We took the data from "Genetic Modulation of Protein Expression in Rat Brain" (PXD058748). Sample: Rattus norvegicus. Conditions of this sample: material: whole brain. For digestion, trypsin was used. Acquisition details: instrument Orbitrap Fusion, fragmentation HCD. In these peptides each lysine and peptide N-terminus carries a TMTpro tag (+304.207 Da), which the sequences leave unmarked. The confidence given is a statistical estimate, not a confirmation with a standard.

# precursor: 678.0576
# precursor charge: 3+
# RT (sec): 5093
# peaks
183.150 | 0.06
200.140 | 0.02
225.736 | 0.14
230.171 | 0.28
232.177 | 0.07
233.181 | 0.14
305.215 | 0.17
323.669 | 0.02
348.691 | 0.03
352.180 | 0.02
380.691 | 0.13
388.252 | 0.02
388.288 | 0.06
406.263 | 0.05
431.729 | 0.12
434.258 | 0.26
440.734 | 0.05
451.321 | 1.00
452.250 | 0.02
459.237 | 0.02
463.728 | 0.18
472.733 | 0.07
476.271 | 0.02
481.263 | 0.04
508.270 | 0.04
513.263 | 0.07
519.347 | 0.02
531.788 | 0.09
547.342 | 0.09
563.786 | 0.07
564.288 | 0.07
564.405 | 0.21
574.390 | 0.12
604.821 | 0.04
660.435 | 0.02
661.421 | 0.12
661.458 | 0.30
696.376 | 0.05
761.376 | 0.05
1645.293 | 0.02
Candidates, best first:
1. M(+15.99)HGGGPSVTAGVPLK (prob. 99%)
Formula: C77[13C]14H152N20[15N]4O25S | Monoisotopic mass: 2031.1432 Da | Error: +3.8 ppm | Bond coverage: 8 of 14 | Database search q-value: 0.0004 | Protein match: Monofunctional C1-tetrahydrofolate synthase, mitochondrial (Mthfd1l, B2GUZ3) | Protein positions: 748-762 | Species: Rattus norvegicus | Stretches of unproven order: H2-G3, P6-S7, V8-V12
Labelled peaks: y1 = 451.32, y2 = 564.41, y3 = 661.46, b1 = 452.25, b3++ = 323.67, b4++ = 352.18, b5++ = 380.69, b7++ = 472.73, b5-CH4SO = 696.38, b7-H2O++ = 463.73, b8-H2O++ = 513.26, b9-H2O++ = 563.79, intact tag = 305.22, b9-H2O++ M+1 = 564.29